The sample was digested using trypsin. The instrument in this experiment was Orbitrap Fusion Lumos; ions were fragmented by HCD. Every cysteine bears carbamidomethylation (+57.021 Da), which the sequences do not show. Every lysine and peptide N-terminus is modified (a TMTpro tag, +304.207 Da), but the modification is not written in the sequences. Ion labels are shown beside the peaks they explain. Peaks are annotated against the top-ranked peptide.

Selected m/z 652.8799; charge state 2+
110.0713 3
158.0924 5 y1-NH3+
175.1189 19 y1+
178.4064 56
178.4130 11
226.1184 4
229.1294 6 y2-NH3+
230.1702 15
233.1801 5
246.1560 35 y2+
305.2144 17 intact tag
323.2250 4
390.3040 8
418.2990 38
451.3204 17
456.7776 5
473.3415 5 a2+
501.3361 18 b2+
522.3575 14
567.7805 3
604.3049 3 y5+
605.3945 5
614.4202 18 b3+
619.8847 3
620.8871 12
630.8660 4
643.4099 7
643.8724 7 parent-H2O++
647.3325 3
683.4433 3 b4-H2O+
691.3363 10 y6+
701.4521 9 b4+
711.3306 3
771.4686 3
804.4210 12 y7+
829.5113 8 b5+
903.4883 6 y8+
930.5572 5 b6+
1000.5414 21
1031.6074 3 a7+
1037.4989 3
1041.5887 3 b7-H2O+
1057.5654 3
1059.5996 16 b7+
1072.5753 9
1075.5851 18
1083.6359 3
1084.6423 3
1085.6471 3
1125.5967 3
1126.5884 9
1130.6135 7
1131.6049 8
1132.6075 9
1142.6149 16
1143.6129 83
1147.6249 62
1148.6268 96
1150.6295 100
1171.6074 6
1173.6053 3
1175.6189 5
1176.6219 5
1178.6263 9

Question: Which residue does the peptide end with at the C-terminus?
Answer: Arginine, i.e. R.

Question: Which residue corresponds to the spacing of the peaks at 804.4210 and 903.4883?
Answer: The match is valine (V): gap 99.0673, residue mass 99.0684.

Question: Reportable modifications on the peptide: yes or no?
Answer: No, none to report.

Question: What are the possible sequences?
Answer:
* PVLSQTEAR (confidence 0.99)

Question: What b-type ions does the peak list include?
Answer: b2, b3, b4, b5, b6 and b7.

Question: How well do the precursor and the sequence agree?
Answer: Error +2.4 ppm vs. calculated m/z 652.8783.